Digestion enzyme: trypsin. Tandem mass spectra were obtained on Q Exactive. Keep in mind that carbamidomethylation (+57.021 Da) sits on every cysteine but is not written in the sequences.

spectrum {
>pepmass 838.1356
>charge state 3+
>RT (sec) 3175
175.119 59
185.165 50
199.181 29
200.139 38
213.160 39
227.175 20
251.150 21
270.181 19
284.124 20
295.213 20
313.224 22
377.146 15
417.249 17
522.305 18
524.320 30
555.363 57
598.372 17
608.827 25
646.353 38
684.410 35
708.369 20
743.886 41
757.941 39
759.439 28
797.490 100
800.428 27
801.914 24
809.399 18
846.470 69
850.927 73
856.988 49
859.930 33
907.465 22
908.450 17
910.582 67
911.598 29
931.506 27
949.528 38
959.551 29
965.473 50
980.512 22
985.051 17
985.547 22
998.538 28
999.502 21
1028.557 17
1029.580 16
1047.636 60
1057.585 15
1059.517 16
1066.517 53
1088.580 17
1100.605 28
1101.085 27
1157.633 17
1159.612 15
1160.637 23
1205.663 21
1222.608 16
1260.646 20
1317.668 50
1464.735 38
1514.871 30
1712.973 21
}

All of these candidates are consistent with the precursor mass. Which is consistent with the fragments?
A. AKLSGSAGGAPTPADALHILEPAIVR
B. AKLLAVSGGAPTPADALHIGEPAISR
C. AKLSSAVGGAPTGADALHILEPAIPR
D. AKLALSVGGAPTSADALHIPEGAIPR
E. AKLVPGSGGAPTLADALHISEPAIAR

Answer: A

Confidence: very strong
Peak identities: {"797.490": "y7", "910.582": "y8", "1047.636": "y9", "175.119": "y1", "555.363": "y5", "185.165": "internal IV-CO", "856.988": "y16^2", "757.941": "y14^2", "213.160": "internal IV", "200.139": "b2", "949.528": "y19^2", "684.410": "y6", "1514.871": "y14", "524.320": "y9^2", "199.181": "internal IL-CO", "998.538": "b12", "1100.605": "y23^2", "800.428": "b10", "801.914": "b18^2", "1160.637": "b25-H2O^2", "985.547": "y20^2+i", "313.224": "b3", "980.512": "b12-H2O", "1712.973": "y16", "251.150": "internal LH", "284.124": "internal PAD", "227.175": "internal IL", "295.213": "b3-H2O", "1028.557": "y21^2", "985.051": "y20^2"}